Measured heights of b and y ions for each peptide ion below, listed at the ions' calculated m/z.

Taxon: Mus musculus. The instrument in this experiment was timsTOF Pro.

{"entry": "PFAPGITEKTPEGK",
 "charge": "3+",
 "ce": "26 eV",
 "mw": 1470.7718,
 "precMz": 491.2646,
 "peaks": [[316.166, 21.3, "b3+"], [333.177, 20.1, "y3+"], [394.711, 50.2, "y7++"], [413.218, 20.5, "b4+"], [430.230, 56.1, "y4+"], [445.235, 35.2, "y8++"], [470.240, 26.4, "b5+"], [471.258, 20.9, "b9++"], [521.782, 38.1, "b10++"], [530.288, 35.2, "y10++"], [531.277, 36.0, "y5+"], [570.308, 31.8, "b11++"], [578.814, 100.0, "y11++"], [583.324, 10.0, "b6+"], [614.333, 74.9, "y12++"], [634.830, 28.0, "b12++"], [659.372, 33.1, "y6+"], [684.372, 17.6, "b7+"], [687.867, 60.7, "y13++"], [788.415, 33.9, "y7+"], [813.414, 21.8, "b8+"], [889.463, 35.2, "y8+"], [1059.568, 18.4, "y10+"]]}

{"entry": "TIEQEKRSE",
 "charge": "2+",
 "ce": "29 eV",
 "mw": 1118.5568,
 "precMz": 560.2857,
 "peaks": [[344.182, 49.8, "b3+"], [391.194, 19.0, "y3+"], [519.289, 14.5, "y4+"], [601.283, 8.1, "b5+"], [648.331, 38.9, "y5+"], [729.378, 24.4, "b6+"], [776.390, 52.9, "y6+"], [905.432, 100.0, "y7+"], [1018.516, 8.6, "y8+"]]}

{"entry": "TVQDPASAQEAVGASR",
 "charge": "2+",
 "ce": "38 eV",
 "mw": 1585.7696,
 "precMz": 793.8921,
 "peaks": [[329.182, 76.8, "b3+"], [390.210, 100.0, "y4+"], [444.209, 82.9, "b4+"], [489.278, 70.8, "y5+"], [541.262, 57.3, "b5+"], [560.315, 50.0, "y6+"], [689.358, 84.1, "y7+"], [699.331, 54.9, "b7+"], [817.416, 97.6, "y8+"], [888.453, 31.7, "y9+"], [898.427, 40.2, "b9+"], [975.485, 45.1, "y10+"], [1046.522, 53.7, "y11+"]]}

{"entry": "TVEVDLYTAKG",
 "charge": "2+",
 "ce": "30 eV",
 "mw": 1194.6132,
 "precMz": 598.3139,
 "peaks": [[330.166, 40.9, "b3+"], [376.219, 24.3, "y4+"], [429.234, 17.8, "b4+"], [539.282, 30.9, "y5+"], [544.261, 15.7, "b5+"], [652.366, 17.2, "y6+"], [657.345, 22.3, "b6+"], [767.393, 66.7, "y7+"], [820.409, 22.3, "b7+"], [866.462, 43.6, "y8+"], [995.504, 100.0, "y9+"], [1094.573, 17.2, "y10+"]]}

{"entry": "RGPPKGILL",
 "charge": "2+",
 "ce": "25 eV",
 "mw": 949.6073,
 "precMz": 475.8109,
 "peaks": [[311.183, 35.2, "b3+"], [358.270, 40.0, "y3+"], [408.235, 38.2, "b4+"], [415.292, 37.6, "y4+"], [536.330, 94.5, "b5+"], [543.386, 30.3, "y5+"], [593.352, 100.0, "b6+"], [640.439, 13.9, "y6+"], [706.436, 98.8, "b7+"], [794.513, 40.0, "y8+"], [819.520, 46.1, "b8+"]]}

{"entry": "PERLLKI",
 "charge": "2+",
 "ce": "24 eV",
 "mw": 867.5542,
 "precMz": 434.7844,
 "peaks": [[383.204, 19.8, "b3+"], [496.288, 58.5, "b4+"], [609.372, 91.5, "b5+"], [642.466, 24.5, "y5+"], [737.467, 100.0, "b6+"], [771.509, 53.8, "y6+"]]}

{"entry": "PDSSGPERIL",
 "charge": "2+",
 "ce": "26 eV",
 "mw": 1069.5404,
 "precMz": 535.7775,
 "peaks": [[300.119, 36.9, "b3+"], [387.151, 27.6, "b4+"], [401.287, 22.7, "y3+"], [444.173, 34.5, "b5+"], [530.330, 11.8, "y4+"], [627.382, 100.0, "y5+"], [670.268, 18.7, "b7+"], [684.404, 59.1, "y6+"], [771.436, 53.7, "y7+"], [826.369, 23.2, "b8+"], [858.468, 83.7, "y8+"], [939.453, 19.2, "b9+"], [973.495, 48.8, "y9+"]]}

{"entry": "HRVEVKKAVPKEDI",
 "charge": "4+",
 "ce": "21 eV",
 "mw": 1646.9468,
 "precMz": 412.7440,
 "peaks": [[301.163, 26.0, "y5++"], [375.224, 24.1, "b6++"], [376.171, 8.0, "y3+"], [393.236, 28.4, "b3+"], [439.272, 21.5, "b7++"], [450.263, 11.7, "y8++"], [474.791, 40.3, "b8++"], [504.266, 22.8, "y4+"], [522.278, 25.2, "b4+"], [524.325, 15.9, "b9++"], [601.319, 100.0, "y5+"], [621.347, 14.3, "b5+"], [636.899, 10.1, "b11++"], [700.388, 15.1, "y6+"], [701.420, 14.9, "b12++"], [749.442, 24.1, "b6+"], [771.425, 16.4, "y7+"], [877.537, 15.4, "b7+"], [899.520, 5.8, "y8+"], [1047.642, 14.6, "b9+"]]}

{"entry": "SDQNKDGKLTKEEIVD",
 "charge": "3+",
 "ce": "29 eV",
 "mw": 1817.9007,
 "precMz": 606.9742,
 "peaks": [[445.168, 89.9, "b4+"], [544.273, 40.4, "b10++"], [566.316, 81.8, "y10++"], [604.282, 71.7, "y5+"], [623.830, 41.4, "y11++"], [672.841, 31.3, "b12++"], [688.290, 73.7, "b6+"], [737.363, 80.8, "b13++"], [793.905, 100.0, "b14++"], [833.425, 47.5, "y7+"], [843.439, 47.5, "b15++"], [946.509, 74.8, "y8+"], [986.490, 18.2, "b9+"], [1087.538, 35.4, "b10+"]]}

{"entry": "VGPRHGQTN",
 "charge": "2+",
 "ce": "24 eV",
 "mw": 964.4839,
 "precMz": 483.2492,
 "peaks": [[410.251, 52.7, "b4+"], [419.188, 60.2, "y4+"], [547.310, 63.4, "b5+"], [556.247, 50.5, "y5+"], [604.331, 100.0, "b6+"], [732.390, 65.6, "b7+"], [809.401, 48.4, "y7+"], [833.438, 72.0, "b8+"], [866.423, 66.7, "y8+"]]}